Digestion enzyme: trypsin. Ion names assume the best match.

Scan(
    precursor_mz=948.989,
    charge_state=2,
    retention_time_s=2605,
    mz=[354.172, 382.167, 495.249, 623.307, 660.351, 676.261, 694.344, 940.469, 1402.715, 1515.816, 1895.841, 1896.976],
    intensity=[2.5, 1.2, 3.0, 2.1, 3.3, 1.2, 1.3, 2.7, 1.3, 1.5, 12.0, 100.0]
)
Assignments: y6 at 660.351 | b5 at 495.249 | prec-17^2 at 940.469 | a4 at 354.172 | b6 at 623.307 | y13 at 1402.715 | b7 at 694.344 | b4 at 382.167
Call: (pyro)-QGNVIQANPGFKPSSEIK
How sure: 90%
Modified residues: cyclisation to pyroglutamate on the N-terminus
Elemental formula: C84H133N23O27
Monoisotopic mass: 1895.9741 Da
Cleavages seen: 5 of 17
Observed mass: 1895.963 Da
Stretches of unproven order: Q1-V4, N8-K12, P13-K18